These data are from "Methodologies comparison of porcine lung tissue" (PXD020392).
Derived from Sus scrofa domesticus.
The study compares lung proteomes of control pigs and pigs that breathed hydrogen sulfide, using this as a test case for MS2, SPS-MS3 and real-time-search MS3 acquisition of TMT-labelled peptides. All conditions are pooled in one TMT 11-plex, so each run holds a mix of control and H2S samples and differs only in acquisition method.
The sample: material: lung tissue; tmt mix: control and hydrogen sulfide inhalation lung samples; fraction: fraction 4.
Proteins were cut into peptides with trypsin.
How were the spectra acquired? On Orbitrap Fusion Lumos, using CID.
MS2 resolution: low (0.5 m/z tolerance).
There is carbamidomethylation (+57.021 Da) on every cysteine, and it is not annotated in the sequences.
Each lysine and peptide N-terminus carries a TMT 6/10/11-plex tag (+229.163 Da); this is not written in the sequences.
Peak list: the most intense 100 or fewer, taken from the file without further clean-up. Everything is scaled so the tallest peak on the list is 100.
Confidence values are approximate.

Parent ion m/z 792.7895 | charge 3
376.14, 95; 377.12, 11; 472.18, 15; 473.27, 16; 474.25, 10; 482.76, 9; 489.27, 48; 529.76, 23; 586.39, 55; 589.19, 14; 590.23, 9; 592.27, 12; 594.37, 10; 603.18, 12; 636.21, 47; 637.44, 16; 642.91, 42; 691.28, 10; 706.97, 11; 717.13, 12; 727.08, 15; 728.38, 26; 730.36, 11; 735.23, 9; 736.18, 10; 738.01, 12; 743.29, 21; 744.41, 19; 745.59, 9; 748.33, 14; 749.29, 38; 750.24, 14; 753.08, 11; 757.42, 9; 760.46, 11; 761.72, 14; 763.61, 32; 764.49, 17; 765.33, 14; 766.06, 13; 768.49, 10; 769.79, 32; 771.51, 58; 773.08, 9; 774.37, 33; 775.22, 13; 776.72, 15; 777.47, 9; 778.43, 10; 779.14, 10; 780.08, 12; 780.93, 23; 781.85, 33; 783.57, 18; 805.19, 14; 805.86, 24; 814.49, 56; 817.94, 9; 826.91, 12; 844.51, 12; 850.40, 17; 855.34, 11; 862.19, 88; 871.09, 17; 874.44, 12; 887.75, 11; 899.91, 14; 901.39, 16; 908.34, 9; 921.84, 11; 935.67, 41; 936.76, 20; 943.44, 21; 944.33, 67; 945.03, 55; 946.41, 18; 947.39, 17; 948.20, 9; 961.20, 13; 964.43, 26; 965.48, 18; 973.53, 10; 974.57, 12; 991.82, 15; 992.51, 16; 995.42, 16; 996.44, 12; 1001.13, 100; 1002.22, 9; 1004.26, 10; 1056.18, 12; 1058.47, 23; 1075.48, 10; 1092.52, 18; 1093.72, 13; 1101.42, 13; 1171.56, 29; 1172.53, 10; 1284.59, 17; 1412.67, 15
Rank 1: TISAQNVDILQNTLM[Oxidation]IK
Estimated confidence: confident, 99%
Modified residues: oxidation on M15; Chemical formula: C98[13C]8H184N24[15N]2O32S; Monoisotopic mass: 2375.3500 Da; Bonds covered: 11 of 16; Measured neutral mass: 2375.347 Da
Fragment annotation:
376.14,y1
489.27,y2
636.21,y3
749.29,y4
850.40,y5
964.43,y6
1092.52,y7
603.18,y8++
730.36,b5
943.44,b7
1058.47,b8
529.76,b8++
1171.56,b9
586.39,b9++
1284.59,b10
642.91,b10++
1412.67,b11
706.97,b11++
763.61,b12++
814.49,b13++
871.09,b14++
944.33,b15++
1001.13,b16++
946.41,y6-H2O
1075.48,y7-NH3
935.67,b15-H2O++
472.18,y2-NH3 or b7++
377.12,y1 iso1
750.24,y4 iso1
965.48,y6 iso1
1172.53,b9 iso1